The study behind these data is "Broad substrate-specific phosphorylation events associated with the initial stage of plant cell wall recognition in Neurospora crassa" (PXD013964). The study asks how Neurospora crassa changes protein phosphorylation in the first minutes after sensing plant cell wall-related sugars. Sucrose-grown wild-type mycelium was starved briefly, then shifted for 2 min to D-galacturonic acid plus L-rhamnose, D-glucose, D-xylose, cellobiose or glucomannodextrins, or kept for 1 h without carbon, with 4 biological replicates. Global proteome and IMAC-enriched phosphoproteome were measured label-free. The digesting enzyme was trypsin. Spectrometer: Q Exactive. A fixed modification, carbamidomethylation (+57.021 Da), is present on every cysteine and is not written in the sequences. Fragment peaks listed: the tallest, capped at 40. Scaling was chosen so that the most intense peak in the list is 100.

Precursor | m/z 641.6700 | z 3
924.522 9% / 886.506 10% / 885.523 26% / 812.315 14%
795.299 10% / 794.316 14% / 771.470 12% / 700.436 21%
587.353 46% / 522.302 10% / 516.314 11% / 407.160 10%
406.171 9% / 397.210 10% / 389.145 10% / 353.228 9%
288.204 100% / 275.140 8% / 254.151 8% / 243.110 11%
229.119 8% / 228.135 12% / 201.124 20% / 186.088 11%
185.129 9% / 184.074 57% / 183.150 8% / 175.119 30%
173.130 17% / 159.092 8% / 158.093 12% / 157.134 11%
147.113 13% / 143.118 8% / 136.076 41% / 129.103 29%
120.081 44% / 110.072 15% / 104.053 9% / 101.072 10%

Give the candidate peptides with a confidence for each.
QNYYQDILNAIALDIR, 0.99

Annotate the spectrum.
175.119,y1+
288.204,y2+
516.314,y4+
587.353,y5+
700.436,y6+
771.470,y7+
885.523,y8+
243.110,b2+
406.171,b3+
812.315,b6+
158.093,y1-NH3+
389.145,b3-NH3+
794.316,b6-H2O+
795.299,b6-NH3+
101.072,a1+
157.134,internal-AI-CO
185.129,internal-AI
186.088,internal-NA
201.124,internal-DI-CO
228.135,internal-LN
229.119,internal-DI
136.076,immonium Y

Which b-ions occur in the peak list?
b2, b3 and b6.

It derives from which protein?
Ras GTPase activating protein (NCU03116, V5IQZ3), residues 1602 to 1617.